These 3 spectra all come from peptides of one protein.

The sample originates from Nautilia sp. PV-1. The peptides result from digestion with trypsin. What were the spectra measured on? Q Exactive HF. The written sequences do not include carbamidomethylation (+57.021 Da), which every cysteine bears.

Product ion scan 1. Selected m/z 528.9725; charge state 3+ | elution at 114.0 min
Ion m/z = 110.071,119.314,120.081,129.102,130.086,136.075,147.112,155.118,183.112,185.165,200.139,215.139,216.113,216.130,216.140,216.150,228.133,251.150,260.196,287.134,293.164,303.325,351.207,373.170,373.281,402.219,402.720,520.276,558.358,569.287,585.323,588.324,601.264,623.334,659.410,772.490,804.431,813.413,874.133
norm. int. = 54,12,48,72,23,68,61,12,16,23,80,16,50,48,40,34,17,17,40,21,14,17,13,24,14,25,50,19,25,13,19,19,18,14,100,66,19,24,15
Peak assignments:
| m/z | ion |
|---|---|
| 147.112 | y1 |
| 260.196 | y2 |
| 373.281 | y3 |
| 558.358 | y5 |
| 659.410 | y6 |
| 772.490 | y7 |
| 585.323 | b5 |
| 293.164 | b5^2+ |
| 813.413 | b7 |
| 129.102 | y1-H2O |
| 130.086 | y1-NH3 |
| 185.165 | a2 |
| 287.134 | TAN internal |
| 373.170 | KED internal |
Interpretation: IVKEDPMLTANLLK - secure

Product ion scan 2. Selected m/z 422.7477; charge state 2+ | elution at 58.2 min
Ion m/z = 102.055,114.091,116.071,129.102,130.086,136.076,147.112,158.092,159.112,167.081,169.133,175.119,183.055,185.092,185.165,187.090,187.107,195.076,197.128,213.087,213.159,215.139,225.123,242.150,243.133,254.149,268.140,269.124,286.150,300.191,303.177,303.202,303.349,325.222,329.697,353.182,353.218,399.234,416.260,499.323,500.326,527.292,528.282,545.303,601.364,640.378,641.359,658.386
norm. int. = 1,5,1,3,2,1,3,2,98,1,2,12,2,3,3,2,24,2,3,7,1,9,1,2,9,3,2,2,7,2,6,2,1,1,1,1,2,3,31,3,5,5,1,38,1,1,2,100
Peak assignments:
| m/z | ion |
|---|---|
| 175.119 | y1 |
| 303.177 | y2 |
| 416.260 | y3 |
| 545.303 | y4 |
| 658.386 | y5 |
| 329.697 | y5^2+ |
| 187.107 | b2 |
| 300.191 | b3 |
| 158.092 | y1-NH3 |
| 286.150 | y2-NH3 |
| 399.234 | y3-NH3 |
| 527.292 | y4-H2O |
| 528.282 | y4-NH3 |
| 640.378 | y5-H2O |
| 641.359 | y5-NH3 |
| 159.112 | a2 |
| 185.165 | VL-CO internal |
| 213.159 | VL internal |
| 215.139 | LE-CO internal |
| 225.123 | LE-H2O internal |
| 242.150 | IQ internal |
| 243.133 | LE internal |
| 102.055 | Imm-E |
Interpretation: SVLEIQR - secure

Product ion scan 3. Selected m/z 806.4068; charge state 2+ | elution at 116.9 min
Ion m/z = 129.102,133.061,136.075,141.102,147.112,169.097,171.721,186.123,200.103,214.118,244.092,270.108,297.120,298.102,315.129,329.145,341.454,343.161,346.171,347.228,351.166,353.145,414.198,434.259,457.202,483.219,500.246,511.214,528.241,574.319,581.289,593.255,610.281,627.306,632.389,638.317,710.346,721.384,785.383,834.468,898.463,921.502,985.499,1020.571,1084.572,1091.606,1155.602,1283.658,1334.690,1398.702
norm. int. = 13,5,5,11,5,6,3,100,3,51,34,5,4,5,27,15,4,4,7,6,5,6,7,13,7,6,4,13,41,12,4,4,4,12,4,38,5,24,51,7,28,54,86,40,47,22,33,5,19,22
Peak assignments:
| m/z | ion |
|---|---|
| 147.112 | y1 |
| 347.228 | y3 |
| 434.259 | y4 |
| 581.289 | y5 |
| 638.317 | y6 |
| 785.383 | y7 |
| 898.463 | y8 |
| 985.499 | y9 |
| 1084.572 | y10 |
| 1155.602 | y11 |
| 1283.658 | y12 |
| 1398.702 | y13 |
| 214.118 | b2 |
| 329.145 | b3 |
| 457.202 | b4 |
| 528.241 | b5 |
| 627.306 | b6 |
| 129.102 | y1-H2O |
| 574.319 | y6-CH4SO |
| 721.384 | y7-CH4SO |
| 834.468 | y8-CH4SO |
| 921.502 | y9-CH4SO |
| 1020.571 | y10-CH4SO |
| 1091.606 | y11-CH4SO |
| 1334.690 | y13-CH4SO |
| 511.214 | b5-NH3 |
| 610.281 | b6-NH3 |
| 186.123 | a2 |
| 500.246 | a5 |
| 200.103 | QA internal |
| 244.092 | DQ internal |
| 315.129 | DQA internal |
| 343.161 | VDQ internal |
| 414.198 | VDQA internal |
Interpretation: NVDQAVSLFGM(ox)STVK - secure

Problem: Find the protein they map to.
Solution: HDOD domain-containing protein (NAMH_1260, B9L5L5, Nautilia profundicola).

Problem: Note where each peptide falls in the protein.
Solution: SVLEIQR (18-24), IVKEDPMLTANLLK (39-52), NVDQAVSLFGMSTVK (67-81).

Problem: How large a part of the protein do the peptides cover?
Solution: 14% of the sequence (36 out of 263 residues).